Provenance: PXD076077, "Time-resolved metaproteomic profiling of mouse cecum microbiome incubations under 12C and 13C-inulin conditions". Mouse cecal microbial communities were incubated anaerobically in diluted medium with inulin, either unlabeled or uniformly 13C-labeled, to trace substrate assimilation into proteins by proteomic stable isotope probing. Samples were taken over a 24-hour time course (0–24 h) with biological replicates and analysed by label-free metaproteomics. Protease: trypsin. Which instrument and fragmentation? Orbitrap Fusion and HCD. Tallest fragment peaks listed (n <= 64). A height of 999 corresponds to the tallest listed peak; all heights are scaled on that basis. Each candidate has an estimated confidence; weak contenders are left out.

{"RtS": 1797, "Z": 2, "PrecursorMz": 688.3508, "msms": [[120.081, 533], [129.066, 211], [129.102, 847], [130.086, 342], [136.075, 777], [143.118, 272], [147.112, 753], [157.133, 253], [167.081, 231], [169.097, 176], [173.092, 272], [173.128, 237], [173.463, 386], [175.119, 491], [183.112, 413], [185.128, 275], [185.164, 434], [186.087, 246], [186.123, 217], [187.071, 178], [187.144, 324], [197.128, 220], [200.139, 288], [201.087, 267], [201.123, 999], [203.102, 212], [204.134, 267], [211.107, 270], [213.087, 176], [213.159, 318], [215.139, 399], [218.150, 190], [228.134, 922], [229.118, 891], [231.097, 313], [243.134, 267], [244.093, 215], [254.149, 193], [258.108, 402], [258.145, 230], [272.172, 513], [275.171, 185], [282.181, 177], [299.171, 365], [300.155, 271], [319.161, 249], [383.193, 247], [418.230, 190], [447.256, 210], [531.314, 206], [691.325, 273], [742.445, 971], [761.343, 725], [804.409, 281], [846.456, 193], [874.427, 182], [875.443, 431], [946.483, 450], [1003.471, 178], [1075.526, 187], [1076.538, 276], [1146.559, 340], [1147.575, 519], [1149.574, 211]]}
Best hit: VEATEDSIIVDGK
Reliability: very high, 99%
Other contenders: none found
Modified residues: none
Elemental formula: C58H98N14O24
Mass error: -0.6 ppm
Share of listed intensity explained: 30%
Neutral mass: 1374.687 Da
Matched peaks: y1-H2O = 129.102, y1-NH3 = 130.086, y1 = 147.112, y2-H2O = 186.123, a2 = 201.123, y2 = 204.134, b2-H2O = 211.107, b2 = 229.118, b3 = 300.155, y3 = 319.161, b4-H2O = 383.193, y4 = 418.230, y5 = 531.314, y8 = 846.456, y10 = 1076.538, y11 = 1147.575